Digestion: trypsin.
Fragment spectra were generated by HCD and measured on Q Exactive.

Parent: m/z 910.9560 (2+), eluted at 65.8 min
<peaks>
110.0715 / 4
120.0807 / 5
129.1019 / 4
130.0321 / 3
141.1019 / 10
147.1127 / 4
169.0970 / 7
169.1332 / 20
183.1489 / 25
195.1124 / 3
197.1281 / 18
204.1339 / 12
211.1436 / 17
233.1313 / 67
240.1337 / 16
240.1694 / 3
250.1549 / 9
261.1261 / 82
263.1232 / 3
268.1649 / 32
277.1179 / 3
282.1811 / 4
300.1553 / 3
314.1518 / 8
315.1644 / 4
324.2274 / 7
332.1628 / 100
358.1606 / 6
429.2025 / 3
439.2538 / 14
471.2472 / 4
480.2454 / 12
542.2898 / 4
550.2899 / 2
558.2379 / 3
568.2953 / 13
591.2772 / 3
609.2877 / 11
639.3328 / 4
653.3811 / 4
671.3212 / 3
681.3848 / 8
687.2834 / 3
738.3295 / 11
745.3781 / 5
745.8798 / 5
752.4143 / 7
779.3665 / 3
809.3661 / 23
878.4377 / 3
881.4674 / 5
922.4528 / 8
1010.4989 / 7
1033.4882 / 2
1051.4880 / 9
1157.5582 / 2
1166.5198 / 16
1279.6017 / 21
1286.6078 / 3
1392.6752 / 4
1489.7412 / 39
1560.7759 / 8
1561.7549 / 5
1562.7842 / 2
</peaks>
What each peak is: 120.0807 (Imm-F), 129.1019 (y1-H2O), 141.1019 (int AP-CO), 147.1127 (y1), 169.0970 (int AP), 183.1489 (int PI-CO), 197.1281 (b2-CH4SO), 204.1339 (y2), 211.1436 (int PI), 233.1313 (a2), 261.1261 (b2), 268.1649 (b3-CH4SO), 277.1179 (int EF), 282.1811 (int IAP), 314.1518 (b3-H2O), 315.1644 (y3-H2O), 324.2274 (int PIL), 332.1628 (b3), 358.1606 (int LDE), 439.2538 (int PILD), 471.2472 (int ILDE), 480.2454 (y4), 568.2953 (int PILDE), 591.2772 (y5-H2O), 609.2877 (y5), 681.3848 (int PILDEI), 738.3295 (y6), 745.3781 (y13++), 745.8798 (y13++ iso1), 809.3661 (y7), 922.4528 (y8), 1033.4882 (y9-H2O), 1051.4880 (y9), 1166.5198 (y10), 1279.6017 (y11), 1392.6752 (y12), 1489.7412 (y13), 1560.7759 (y14)
Likeliest peptide: M(+15.99)IAPILDEIAEEFEGK
Reliability: 0.99
PTMs: oxidation on M1 | Mass error: +3.3 ppm | Share of listed intensity explained: 83% | Order not shown by the fragments: M1-I2, F13-E14